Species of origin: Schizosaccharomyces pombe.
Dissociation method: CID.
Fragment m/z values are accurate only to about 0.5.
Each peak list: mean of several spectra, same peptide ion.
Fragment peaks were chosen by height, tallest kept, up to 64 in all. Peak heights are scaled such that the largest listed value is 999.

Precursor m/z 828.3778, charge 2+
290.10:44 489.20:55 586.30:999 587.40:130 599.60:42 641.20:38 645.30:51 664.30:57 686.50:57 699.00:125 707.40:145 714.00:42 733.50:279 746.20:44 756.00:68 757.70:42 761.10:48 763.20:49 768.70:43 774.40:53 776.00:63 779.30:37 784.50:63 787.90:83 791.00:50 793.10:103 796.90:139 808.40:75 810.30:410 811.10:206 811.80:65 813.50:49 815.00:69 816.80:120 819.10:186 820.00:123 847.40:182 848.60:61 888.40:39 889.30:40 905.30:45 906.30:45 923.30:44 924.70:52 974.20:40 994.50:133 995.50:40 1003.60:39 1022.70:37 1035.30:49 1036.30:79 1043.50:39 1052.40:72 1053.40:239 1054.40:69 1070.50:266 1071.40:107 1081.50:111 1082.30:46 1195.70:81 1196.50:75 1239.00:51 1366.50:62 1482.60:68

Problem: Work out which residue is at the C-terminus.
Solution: Arginine (R).

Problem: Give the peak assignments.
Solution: {"290.10": "y(2) +DR", "489.20": "y(4) +AQ", "586.30": "y(5) +P", "733.50": "y(6) +F", "847.40": "y(7) +N", "994.50": "y(8) +F", "1081.50": "y(9) +S", "1195.70": "y(10) +N", "707.40": "y(12)^2 +AM[+15.9949]", "923.30": "b(8)", "1070.50": "b(9) +F", "1366.50": "b(12) +PAQ", "645.30": "b(6)-NH3", "906.30": "b(8)-NH3", "1052.40": "b(9)-H2O", "1053.40": "b(9)-NH3", "587.40": "y(5) isotope", "848.60": "y(7) isotope", "995.50": "y(8) isotope", "1054.40": "b(9)-NH3 isotope", "1071.40": "b(9) isotope", "1082.30": "y(9) isotope", "1196.50": "y(10) isotope"}

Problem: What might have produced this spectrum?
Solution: LEAM[+15.9949]NSFNFPAQDR (confidence 99%)

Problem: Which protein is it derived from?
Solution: Vacuolar calcium ion transporter (vcx1, O59768), residues 12 to 25.

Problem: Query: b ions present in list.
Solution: b8, b9 and b12.